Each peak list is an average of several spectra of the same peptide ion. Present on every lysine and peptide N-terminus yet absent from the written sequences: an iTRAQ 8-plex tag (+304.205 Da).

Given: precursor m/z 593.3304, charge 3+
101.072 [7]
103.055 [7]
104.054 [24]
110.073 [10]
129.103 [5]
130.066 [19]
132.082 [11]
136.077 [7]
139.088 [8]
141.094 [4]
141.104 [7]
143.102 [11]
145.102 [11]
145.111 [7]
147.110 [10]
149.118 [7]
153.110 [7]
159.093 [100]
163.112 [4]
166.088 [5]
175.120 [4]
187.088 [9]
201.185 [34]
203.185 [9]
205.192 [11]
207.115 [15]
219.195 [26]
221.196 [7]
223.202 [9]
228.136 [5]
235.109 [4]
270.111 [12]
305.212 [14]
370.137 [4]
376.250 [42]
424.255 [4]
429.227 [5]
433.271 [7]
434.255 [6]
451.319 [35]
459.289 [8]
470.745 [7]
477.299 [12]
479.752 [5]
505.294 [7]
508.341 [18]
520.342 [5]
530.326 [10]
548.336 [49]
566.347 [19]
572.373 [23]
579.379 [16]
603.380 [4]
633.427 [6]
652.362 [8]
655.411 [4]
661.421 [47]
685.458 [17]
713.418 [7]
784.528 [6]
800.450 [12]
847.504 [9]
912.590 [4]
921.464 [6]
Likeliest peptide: ATAIWMSFDK
Conf.: confident
Modifications: only the fixed ones; Chemical formula: C68[13C]14H128N18[15N]2O21S; Calculated mass: 1776.9694 Da; Backbone bonds with an ion: 9 of 9; Source protein: Signal peptidase I (lepB, P00803); Residues: 297-306; Stretches of unproven order: none
Fragment assignments:
  104.054 immonium M
  159.093 immonium W
  207.115 int. SF-CO
  235.109 int. SF
  305.212 intact tag
  376.250 b1
  451.319 y1
  459.289 b2-H2O
  477.299 b2
  520.342 a3
  530.326 b3-H2O
  548.336 b3
  566.347 y2
  633.427 a4
  661.421 b4
  713.418 y3
  800.450 y4
  847.504 b5

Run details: In terms of species, the sample is from Escherichia coli. Fragmentation method: HCD.